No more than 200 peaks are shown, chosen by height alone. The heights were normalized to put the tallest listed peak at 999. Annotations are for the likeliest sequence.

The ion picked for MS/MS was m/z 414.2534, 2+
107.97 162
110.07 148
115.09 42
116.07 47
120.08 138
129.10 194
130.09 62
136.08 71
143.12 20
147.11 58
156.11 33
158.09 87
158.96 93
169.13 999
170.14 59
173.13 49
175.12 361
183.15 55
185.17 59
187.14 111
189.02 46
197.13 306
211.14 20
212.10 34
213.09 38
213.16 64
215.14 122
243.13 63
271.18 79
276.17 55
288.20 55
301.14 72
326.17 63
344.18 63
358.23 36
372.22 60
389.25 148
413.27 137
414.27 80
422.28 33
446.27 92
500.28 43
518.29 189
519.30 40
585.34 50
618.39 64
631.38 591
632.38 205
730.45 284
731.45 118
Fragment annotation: 175.12 = y1, 288.20 = y2, 389.25 = y3, 518.29 = y4, 631.38 = y5, 730.45 = y6, 197.13 = b2, 158.09 = y1-17, 271.18 = y2-17, 372.22 = y3-17, 500.28 = y4-18, 169.13 = a2, 185.17 = internal VI-28, 187.14 = internal TI-28, 213.16 = internal VI, 215.14 = internal TI, 243.13 = internal IE, 326.17 = internal IET-18, 344.18 = internal IET, 170.14 = a2 M+1, 519.30 = y4 M+1, 632.38 = y5 M+1, 731.45 = y6 M+1
Peptide: PVIETIR
Probability: 99%
Mods: none
Molecular formula: C37H66N10O11
Theoretical neutral mass: 826.4913 Da
Precursor mass error: +1.2 ppm
Matched intensity: 68%
Order not fixed by the main ion series: none

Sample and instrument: The digesting enzyme was trypsin.